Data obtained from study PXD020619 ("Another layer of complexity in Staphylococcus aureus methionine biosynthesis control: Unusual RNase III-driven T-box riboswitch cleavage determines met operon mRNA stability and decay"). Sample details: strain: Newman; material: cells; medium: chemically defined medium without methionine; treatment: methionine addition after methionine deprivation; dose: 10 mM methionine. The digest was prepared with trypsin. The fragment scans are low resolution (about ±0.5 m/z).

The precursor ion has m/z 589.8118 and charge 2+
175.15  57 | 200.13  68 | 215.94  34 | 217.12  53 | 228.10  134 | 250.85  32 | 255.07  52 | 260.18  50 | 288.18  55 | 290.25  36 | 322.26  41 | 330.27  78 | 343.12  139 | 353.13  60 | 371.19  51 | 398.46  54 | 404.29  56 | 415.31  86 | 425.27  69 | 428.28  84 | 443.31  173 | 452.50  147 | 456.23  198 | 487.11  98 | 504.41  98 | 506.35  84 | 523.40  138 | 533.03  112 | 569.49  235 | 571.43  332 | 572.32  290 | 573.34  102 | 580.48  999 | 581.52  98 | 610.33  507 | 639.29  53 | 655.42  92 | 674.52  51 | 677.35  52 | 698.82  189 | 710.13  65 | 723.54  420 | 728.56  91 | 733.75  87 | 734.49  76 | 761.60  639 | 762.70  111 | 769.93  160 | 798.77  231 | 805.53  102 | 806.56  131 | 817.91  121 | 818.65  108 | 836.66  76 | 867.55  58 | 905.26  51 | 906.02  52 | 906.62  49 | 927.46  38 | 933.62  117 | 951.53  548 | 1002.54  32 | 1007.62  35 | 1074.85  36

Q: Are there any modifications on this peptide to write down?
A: No modifications to list.

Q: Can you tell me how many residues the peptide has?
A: 10 residues long.

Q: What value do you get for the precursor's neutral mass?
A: 1177.609 Da, calculated as (m/z − 1.00728) × 2.

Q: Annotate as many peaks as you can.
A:
175.15  y1 +R
452.50  y3 +NY
523.40  y4 +A
610.33  y5 +S
723.54  y6 +L
836.66  y7 +I
951.53  y8 +D
533.03  y9^2 +I
228.10  b2 +NI
343.12  b3 +D
456.23  b4 +I
569.49  b5 +L
506.35  y4-17
639.29  b6-17
200.13  a2
428.28  a4
580.48  prec-18^2

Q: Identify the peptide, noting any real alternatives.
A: NIDILSANYR - confident, 99%

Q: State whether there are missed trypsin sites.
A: None were missed.